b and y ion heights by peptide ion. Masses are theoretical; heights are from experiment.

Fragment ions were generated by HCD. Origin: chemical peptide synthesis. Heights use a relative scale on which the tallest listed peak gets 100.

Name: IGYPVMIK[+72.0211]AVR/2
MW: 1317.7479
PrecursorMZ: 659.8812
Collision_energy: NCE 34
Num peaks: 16
171.113 10 b2
175.119 24 y1
274.187 2 y2
334.176 3 b3
345.224 8 y3
395.236 2 y6++
431.229 2 b4
493.297 18 y8++
545.341 16 y4
574.828 2 y9++
658.425 25 y5
789.465 70 y6
888.534 35 y7
985.586 100 y8
1148.650 3 y9
1205.671 17 y10

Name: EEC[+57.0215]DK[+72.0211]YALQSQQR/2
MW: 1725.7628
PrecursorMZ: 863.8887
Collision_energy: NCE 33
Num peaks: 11
175.119 37 y1
259.092 8 b2
303.178 17 y2
431.236 13 y3
518.268 67 y4
646.327 58 y5
759.411 59 y6
830.448 100 y7
993.511 67 y8
1193.627 9 y9
1308.654 9 y10

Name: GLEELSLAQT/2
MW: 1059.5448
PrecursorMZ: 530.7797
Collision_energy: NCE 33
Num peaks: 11
120.066 60 y1
171.113 100 b2
248.124 41 y2
300.155 41 b3
319.161 10 y3
429.198 34 b4
432.245 4 y4
542.282 14 b5
629.314 21 b6
742.398 8 b7
813.435 5 b8

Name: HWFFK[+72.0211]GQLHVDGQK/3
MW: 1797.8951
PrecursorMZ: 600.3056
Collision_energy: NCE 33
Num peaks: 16
147.113 86 y1
324.146 100 b2
332.193 33 y3
447.220 24 y4
471.214 18 b3
546.288 30 y5
591.317 29 y10++
683.347 33 y6
734.362 21 b11++
738.386 41 y12++
762.873 15 b12++
796.431 27 y7
831.425 14 y13++
981.511 39 y9
1116.562 21 b8
1181.627 21 y10

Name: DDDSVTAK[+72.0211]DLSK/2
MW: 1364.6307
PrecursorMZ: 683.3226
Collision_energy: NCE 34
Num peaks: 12
147.113 63 y1
231.061 38 b2
234.145 24 y2
346.088 25 b3
347.229 15 y3
433.120 28 b4
462.256 26 y4
662.372 23 y5
733.409 24 y6
834.457 100 y7
1020.557 17 y9
1135.584 20 y10

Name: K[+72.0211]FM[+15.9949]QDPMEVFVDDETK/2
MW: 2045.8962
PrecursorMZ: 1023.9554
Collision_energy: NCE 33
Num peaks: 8
147.113 78 y1
248.160 35 y2
348.192 100 b2
492.230 63 y4
607.257 52 y5
706.325 65 y6
853.394 99 y7
1309.598 59 y11